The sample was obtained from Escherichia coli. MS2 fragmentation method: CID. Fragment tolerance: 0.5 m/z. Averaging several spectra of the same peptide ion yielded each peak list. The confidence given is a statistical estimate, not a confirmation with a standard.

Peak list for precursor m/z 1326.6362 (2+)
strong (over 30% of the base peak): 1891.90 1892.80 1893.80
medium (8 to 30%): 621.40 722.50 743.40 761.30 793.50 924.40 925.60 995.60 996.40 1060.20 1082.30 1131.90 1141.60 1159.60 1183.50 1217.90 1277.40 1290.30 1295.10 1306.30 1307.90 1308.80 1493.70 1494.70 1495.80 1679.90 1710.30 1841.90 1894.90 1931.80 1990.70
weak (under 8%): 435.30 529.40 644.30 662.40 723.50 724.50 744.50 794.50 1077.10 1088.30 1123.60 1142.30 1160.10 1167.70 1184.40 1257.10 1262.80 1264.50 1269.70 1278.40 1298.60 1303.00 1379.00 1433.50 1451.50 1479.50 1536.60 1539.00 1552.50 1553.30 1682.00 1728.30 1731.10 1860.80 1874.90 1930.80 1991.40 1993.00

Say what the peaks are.
1892.80 y17 M+1
1891.90 y17
743.40 b8-H2O
1493.70 y13
1494.70 y13 M+1
722.50 y6
1082.30 y10
793.50 y7
1217.90 y23(2+)
1131.90 y21(2+)
1183.50 y11
995.60 y9
761.30 b8
1159.60 b12
924.40 y8
1141.60 b12-H2O
1990.70 y18
1931.80 b19 M+1
996.40 y9 M+1
1841.90 b18-H2O
1679.90 y15
621.40 y5
1060.20 b11
1930.80 b19
744.50 b8-H2O M+1
794.50 y7 M+1
662.40 b7
1184.40 y11 M+1
723.50 y6 M+1
435.30 y3
644.30 b7-H2O
529.40 b6-H2O
1874.90 y17-NH3
1451.50 b14-H2O

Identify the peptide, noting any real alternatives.
#1 FATAGVDVPDSVFYTSAMATADFLR | near certain

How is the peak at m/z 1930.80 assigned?
For m/z 1930.80, the assignment is b19: the first 19 residues (FATAGVDVPDSVFYTSAMA), charge 1+.

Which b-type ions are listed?
b7, b8, b11, b12 and b19.